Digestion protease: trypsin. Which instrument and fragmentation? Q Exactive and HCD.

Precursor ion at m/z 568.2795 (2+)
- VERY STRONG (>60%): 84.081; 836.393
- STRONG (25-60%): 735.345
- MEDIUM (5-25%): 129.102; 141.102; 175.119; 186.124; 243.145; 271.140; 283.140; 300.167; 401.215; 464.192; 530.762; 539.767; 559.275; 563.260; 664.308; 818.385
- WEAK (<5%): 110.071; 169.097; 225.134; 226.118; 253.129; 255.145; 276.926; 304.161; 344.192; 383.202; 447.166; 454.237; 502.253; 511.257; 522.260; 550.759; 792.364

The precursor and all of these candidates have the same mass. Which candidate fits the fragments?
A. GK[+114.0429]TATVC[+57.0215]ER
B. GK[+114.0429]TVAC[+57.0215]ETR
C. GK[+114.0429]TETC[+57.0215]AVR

Choice A (GK[+114.0429]TATVC[+57.0215]ER).

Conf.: almost certain
Peak labels:
175.12,y1
283.14,b2-NH3
300.17,b2
304.16,y2
344.19,K[+114.0429]T internal
383.20,b3-H2O
401.22,b3
447.17,y3-NH3
454.24,b4-H2O
464.19,y3
530.76,y8-H2O++
539.77,y8++
559.28,p-H2O++
563.26,y4
664.31,y5
735.35,y6
818.39,y7-H2O
836.39,y7